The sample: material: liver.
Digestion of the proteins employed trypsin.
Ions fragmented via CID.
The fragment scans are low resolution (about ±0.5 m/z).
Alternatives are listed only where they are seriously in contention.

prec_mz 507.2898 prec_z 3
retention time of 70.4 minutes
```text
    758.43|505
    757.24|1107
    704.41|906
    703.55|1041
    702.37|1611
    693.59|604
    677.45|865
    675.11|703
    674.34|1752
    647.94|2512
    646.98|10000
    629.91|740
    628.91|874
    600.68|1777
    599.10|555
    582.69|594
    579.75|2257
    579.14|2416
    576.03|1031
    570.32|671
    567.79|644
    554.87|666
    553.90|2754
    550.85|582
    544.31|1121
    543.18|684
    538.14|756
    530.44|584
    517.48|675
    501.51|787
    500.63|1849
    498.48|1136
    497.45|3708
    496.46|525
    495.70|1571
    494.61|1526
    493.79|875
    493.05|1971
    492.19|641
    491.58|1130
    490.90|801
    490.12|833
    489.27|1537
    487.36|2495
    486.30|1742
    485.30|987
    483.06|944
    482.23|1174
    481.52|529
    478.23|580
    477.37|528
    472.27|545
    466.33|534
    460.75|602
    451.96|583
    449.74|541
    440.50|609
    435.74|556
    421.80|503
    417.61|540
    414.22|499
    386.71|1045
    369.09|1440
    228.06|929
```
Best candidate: LNWILH(+57.02)FGLPPR 0.85
Modifications: carbamidomethylation on H6
Molecular formula: C74H110N20O15
Error: +1.1 ppm
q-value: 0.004
Observed mass: 1518.848 Da
Order taken from the database: L1-N2, L5-F7, P10-R12
Fragment assignments:
```text
    758.43|505 n/a
    757.24|1107 n/a
    704.41|906 n/a
    703.55|1041 n/a
    702.37|1611 n/a
    693.59|604 n/a
    677.45|865 n/a
    675.11|703 n/a
    674.34|1752 n/a
    647.94|2512 n/a
    646.98|10000 y10²⁺
    629.91|740 n/a
    628.91|874 n/a
    600.68|1777 n/a
    599.10|555 n/a
    582.69|594 n/a
    579.75|2257 n/a
    579.14|2416 n/a
    576.03|1031 n/a
    570.32|671 n/a
    567.79|644 n/a
    554.87|666 n/a
    553.90|2754 y9²⁺
    550.85|582 n/a
    544.31|1121 n/a
    543.18|684 n/a
    538.14|756 n/a
    530.44|584 n/a
    517.48|675 n/a
    501.51|787 n/a
    500.63|1849 n/a
    498.48|1136 n/a
    497.45|3708 y8²⁺
    496.46|525 n/a
    495.70|1571 n/a
    494.61|1526 n/a
    493.79|875 n/a
    493.05|1971 n/a
    492.19|641 n/a
    491.58|1130 b7²⁺
    490.90|801 n/a
    490.12|833 n/a
    489.27|1537 n/a
    487.36|2495 n/a
    486.30|1742 n/a
    485.30|987 n/a
    483.06|944 n/a
    482.23|1174 y4
    481.52|529 n/a
    478.23|580 n/a
    477.37|528 n/a
    472.27|545 n/a
    466.33|534 n/a
    460.75|602 n/a
    451.96|583 n/a
    449.74|541 n/a
    440.50|609 n/a
    435.74|556 n/a
    421.80|503 n/a
    417.61|540 n/a
    414.22|499 b3
    386.71|1045 n/a
    369.09|1440 y3
    228.06|929 b2
```